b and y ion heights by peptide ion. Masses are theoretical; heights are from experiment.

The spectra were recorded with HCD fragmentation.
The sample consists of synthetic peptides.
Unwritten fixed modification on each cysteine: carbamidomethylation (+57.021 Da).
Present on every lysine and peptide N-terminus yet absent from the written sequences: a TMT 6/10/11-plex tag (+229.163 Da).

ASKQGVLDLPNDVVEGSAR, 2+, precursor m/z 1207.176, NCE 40
mz=175.1190; y=38; label=y(1)
mz=246.1561; y=9; label=y(2)
mz=301.2073; y=18; label=b(1)
mz=388.2393; y=11; label=b(2)
mz=390.2096; y=58; label=y(4)
mz=519.2521; y=12; label=y(5)
mz=618.3206; y=9; label=y(6)
mz=685.9240; y=11; label=b(9)^2+
mz=717.3890; y=83; label=y(7)
mz=745.4973; y=21; label=b(3)
mz=832.4159; y=11; label=y(8)
mz=848.9854; y=22; label=b(12)^2+
mz=873.5558; y=24; label=b(4)
mz=930.5773; y=25; label=b(5)
mz=1029.6458; y=18; label=b(6)
mz=1043.5116; y=30; label=y(10)
mz=1057.0762; y=6; label=y(18)^2+
mz=1142.7297; y=7; label=b(7)
mz=1156.5957; y=100; label=y(11)
mz=1257.7567; y=67; label=b(8)
mz=1271.6227; y=8; label=y(12)
mz=1370.8408; y=11; label=b(9)
mz=1540.7965; y=11; label=y(15)
mz=1696.9634; y=7; label=b(12)

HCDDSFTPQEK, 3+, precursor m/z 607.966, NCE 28
mz=317.1921; y=3; label=y(3)^2+
mz=365.7185; y=100; label=y(4)^2+
mz=367.2291; y=2; label=b(1)
mz=376.2757; y=9; label=y(1)
mz=379.1605; y=6; label=b(4)^2+
mz=416.2423; y=14; label=y(5)^2+
mz=422.6765; y=18; label=b(5)^2+
mz=496.2107; y=10; label=b(6)^2+
mz=505.3183; y=19; label=y(2)
mz=546.7345; y=20; label=b(7)^2+
mz=595.2609; y=2; label=b(8)^2+
mz=633.3769; y=10; label=y(3)
mz=642.2867; y=2; label=b(3)
mz=730.4297; y=59; label=y(4)
mz=757.3137; y=5; label=b(4)
mz=831.4774; y=3; label=y(5)
mz=844.3457; y=8; label=b(5)
mz=991.4141; y=9; label=b(6)
mz=1092.4618; y=17; label=b(7)

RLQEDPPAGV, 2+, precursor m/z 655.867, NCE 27
mz=343.1976; y=4; label=y(4)
mz=386.2713; y=1; label=b(1)
mz=436.2454; y=43; label=b(5)^2+
mz=440.2504; y=100; label=y(5)
mz=484.7718; y=4; label=b(6)^2+
mz=533.2982; y=3; label=b(7)^2+
mz=568.8167; y=7; label=b(8)^2+
mz=597.3275; y=4; label=b(9)^2+
mz=756.4565; y=1; label=b(4)
mz=871.4835; y=68; label=b(5)

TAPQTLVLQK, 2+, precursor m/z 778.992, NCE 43
mz=331.2179; y=100; label=b(1)
mz=376.2757; y=66; label=y(1)
mz=402.2550; y=80; label=b(2)
mz=504.3343; y=46; label=y(2)
mz=617.4184; y=40; label=y(3)
mz=627.3663; y=19; label=b(4)
mz=716.4868; y=20; label=y(4)
mz=728.4140; y=23; label=b(5)
mz=829.5709; y=10; label=y(5)
mz=841.4981; y=31; label=b(6)
mz=940.5665; y=24; label=b(7)
mz=1155.7299; y=13; label=y(8)

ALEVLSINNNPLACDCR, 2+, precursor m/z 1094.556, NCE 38
mz=175.1190; y=11; label=y(1)
mz=301.2073; y=49; label=b(1)
mz=335.1496; y=100; label=y(2)
mz=414.2914; y=31; label=b(2)
mz=450.1765; y=7; label=y(3)
mz=543.3340; y=90; label=b(3)
mz=610.2072; y=10; label=y(4)
mz=642.4024; y=52; label=b(4)
mz=681.2443; y=8; label=y(5)
mz=755.4865; y=37; label=b(5)
mz=794.3284; y=2; label=y(6)
mz=842.5185; y=27; label=b(6)
mz=891.3812; y=18; label=y(7)
mz=955.6025; y=4; label=b(7)
mz=1005.4241; y=6; label=y(8)
mz=1069.6455; y=5; label=b(8)
mz=1119.4670; y=6; label=y(9)
mz=1183.6884; y=5; label=b(9)
mz=1233.5099; y=9; label=y(10)
mz=1297.7313; y=6; label=b(10)
mz=1346.5940; y=5; label=y(11)
mz=1433.6260; y=11; label=y(12)
mz=1546.7101; y=8; label=y(13)
mz=1645.7784; y=3; label=y(14)
mz=1774.8210; y=2; label=y(15)

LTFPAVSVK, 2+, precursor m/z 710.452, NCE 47
mz=343.2543; y=100; label=b(1)
mz=376.2757; y=55; label=y(1)
mz=444.3019; y=63; label=b(2)
mz=475.3441; y=15; label=y(2)
mz=562.3762; y=25; label=y(3)
mz=591.3704; y=21; label=b(3)
mz=661.4446; y=8; label=y(4)
mz=688.4232; y=3; label=b(4)
mz=732.4817; y=6; label=y(5)
mz=759.4603; y=9; label=b(5)
mz=829.5345; y=11; label=y(6)
mz=858.5287; y=2; label=b(6)
mz=945.5607; y=1; label=b(7)
mz=976.6029; y=1; label=y(7)

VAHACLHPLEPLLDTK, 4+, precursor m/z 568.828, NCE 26
mz=239.1653; y=4; label=y(2)^2+
mz=269.1710; y=2; label=b(3)^2+
mz=296.6788; y=2; label=y(3)^2+
mz=340.1866; y=3; label=b(7)^3+
mz=353.2209; y=4; label=y(4)^2+
mz=376.2757; y=21; label=y(1)
mz=410.2323; y=4; label=b(9)^3+
mz=453.2465; y=20; label=b(10)^3+
mz=458.2893; y=13; label=y(6)^2+
mz=477.3234; y=36; label=y(2)
mz=485.5974; y=83; label=b(11)^3+
mz=509.7763; y=13; label=b(7)^2+
mz=523.2921; y=17; label=b(12)^3+
mz=537.3347; y=1; label=b(3)
mz=558.3027; y=1; label=b(8)^2+
mz=560.9868; y=3; label=b(13)^3+
mz=592.3503; y=74; label=y(3)
mz=599.3290; y=12; label=b(14)^3+
mz=614.8447; y=9; label=b(9)^2+
mz=633.0116; y=3; label=b(15)^3+
mz=679.3660; y=60; label=b(10)^2+
mz=705.4344; y=26; label=y(4)
mz=727.8924; y=12; label=b(11)^2+
mz=784.4344; y=100; label=b(12)^2+
mz=818.5185; y=2; label=y(5)
mz=840.9765; y=11; label=b(13)^2+
mz=881.4865; y=1; label=b(6)
mz=898.4899; y=7; label=b(14)^2+
mz=915.5712; y=3; label=y(6)
mz=1018.5454; y=4; label=b(7)

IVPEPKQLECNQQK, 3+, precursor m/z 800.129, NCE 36
mz=343.2543; y=100; label=b(1)
mz=376.2757; y=26; label=y(1)
mz=442.3227; y=90; label=b(2)
mz=504.3343; y=13; label=y(2)
mz=561.8680; y=10; label=b(6)^2+
mz=625.8973; y=16; label=b(7)^2+
mz=632.3929; y=10; label=y(3)
mz=668.4180; y=32; label=b(4)
mz=682.4393; y=10; label=b(8)^2+
mz=746.4358; y=13; label=y(4)
mz=746.9606; y=16; label=b(9)^2+
mz=826.9760; y=3; label=b(10)^2+
mz=865.9848; y=77; label=y(10)^2+
mz=883.9974; y=6; label=b(11)^2+
mz=906.4665; y=23; label=y(5)
mz=930.5061; y=6; label=y(11)^2+
mz=948.0267; y=6; label=b(12)^2+
mz=979.0325; y=87; label=y(12)^2+
mz=1012.0560; y=6; label=b(13)^2+
mz=1028.5667; y=29; label=y(13)^2+
mz=1035.5090; y=16; label=y(6)
mz=1148.5931; y=13; label=y(7)
mz=1276.6517; y=6; label=y(8)

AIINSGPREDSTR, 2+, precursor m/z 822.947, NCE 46
mz=175.1190; y=36; label=y(1)
mz=276.1666; y=4; label=y(2)
mz=301.2073; y=100; label=b(1)
mz=363.1987; y=47; label=y(3)
mz=414.2914; y=61; label=b(2)
mz=459.2254; y=2; label=y(8)^2+
mz=478.2256; y=10; label=y(4)
mz=527.3754; y=21; label=b(3)
mz=607.2682; y=5; label=y(5)
mz=641.4184; y=18; label=b(4)
mz=641.8513; y=5; label=b(10)^2+
mz=728.4504; y=6; label=b(5)
mz=785.4719; y=7; label=b(6)

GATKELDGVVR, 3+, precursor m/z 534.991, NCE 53
mz=175.1190; y=88; label=y(1)
mz=274.1874; y=9; label=y(2)
mz=287.1917; y=19; label=b(1)
mz=358.2288; y=18; label=b(2)
mz=373.2558; y=2; label=y(3)
mz=408.7708; y=13; label=b(4)^2+
mz=430.2773; y=100; label=y(4)
mz=473.2921; y=24; label=b(5)^2+
mz=529.8342; y=2; label=b(6)^2+
mz=545.3042; y=5; label=y(5)
mz=587.3476; y=28; label=b(7)^2+
mz=615.8583; y=6; label=b(8)^2+
mz=658.3882; y=6; label=y(6)
mz=787.4308; y=4; label=y(7)

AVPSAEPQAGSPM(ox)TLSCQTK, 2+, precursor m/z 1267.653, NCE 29
mz=301.2073; y=27; label=b(1)
mz=376.2757; y=13; label=y(1)
mz=400.2757; y=100; label=b(2)
mz=477.3234; y=9; label=y(2)
mz=497.3285; y=2; label=b(3)
mz=584.3605; y=8; label=b(4)
mz=605.3820; y=6; label=y(3)
mz=655.3976; y=15; label=b(5)
mz=765.4127; y=9; label=y(4)
mz=784.4402; y=83; label=b(6)
mz=852.4446; y=23; label=y(5)
mz=875.9369; y=18; label=y(14)^2+
mz=881.4930; y=2; label=b(7)
mz=940.4582; y=1; label=y(15)^2+
mz=965.5287; y=9; label=y(6)
mz=1009.5516; y=10; label=b(8)
mz=1066.5764; y=7; label=y(7)
mz=1068.0192; y=32; label=y(18)^2+
mz=1080.5887; y=16; label=b(9)
mz=1117.5533; y=7; label=y(19)^2+
mz=1137.6101; y=7; label=b(10)
mz=1224.6422; y=25; label=b(11)
mz=1310.6646; y=25; label=y(9)
mz=1397.6967; y=5; label=y(10)
mz=1454.7180; y=13; label=y(11)
mz=1468.7303; y=1; label=b(13)
mz=1525.7551; y=7; label=y(12)
mz=1569.7781; y=1; label=b(14)
mz=1653.8137; y=1; label=y(13)
mz=1682.8621; y=4; label=b(15)
mz=1750.8666; y=31; label=y(14)
mz=1769.8942; y=1; label=b(16)
mz=1879.9091; y=4; label=y(15)
mz=1950.9463; y=1; label=y(16)

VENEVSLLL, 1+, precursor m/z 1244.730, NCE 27
mz=329.2386; y=11; label=b(1)
mz=458.2812; y=15; label=b(2)
mz=572.3242; y=9; label=b(3)
mz=701.3668; y=40; label=b(4)
mz=800.4351; y=67; label=b(5)
mz=887.4672; y=46; label=b(6)
mz=1000.5513; y=78; label=b(7)
mz=1113.6353; y=100; label=b(8)

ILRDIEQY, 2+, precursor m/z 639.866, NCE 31
mz=182.0812; y=22; label=y(1)
mz=310.1397; y=3; label=y(2)
mz=343.2543; y=5; label=b(1)
mz=364.2368; y=19; label=b(4)^2+
mz=420.7789; y=1; label=b(5)^2+
mz=456.3383; y=3; label=b(2)
mz=485.3002; y=24; label=b(6)^2+
mz=549.3295; y=100; label=b(7)^2+
mz=727.4664; y=3; label=b(4)
mz=840.5505; y=1; label=b(5)
mz=936.4785; y=6; label=y(7)
mz=969.5930; y=7; label=b(6)
mz=1097.6516; y=10; label=b(7)

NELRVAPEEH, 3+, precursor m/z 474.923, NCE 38
mz=156.0768; y=100; label=y(1)
mz=256.1110; y=3; label=y(4)^2+
mz=285.1194; y=8; label=y(2)
mz=344.2131; y=6; label=b(1)
mz=371.7241; y=14; label=b(4)^2+
mz=421.2583; y=4; label=b(5)^2+
mz=456.7769; y=22; label=b(6)^2+
mz=473.2557; y=26; label=b(2)
mz=475.7563; y=6; label=y(8)^2+
mz=505.3032; y=8; label=b(7)^2+
mz=511.2147; y=8; label=y(4)
mz=569.8245; y=52; label=b(8)^2+
mz=582.2518; y=3; label=y(5)
mz=586.3398; y=5; label=b(3)
mz=634.3458; y=29; label=b(9)^2+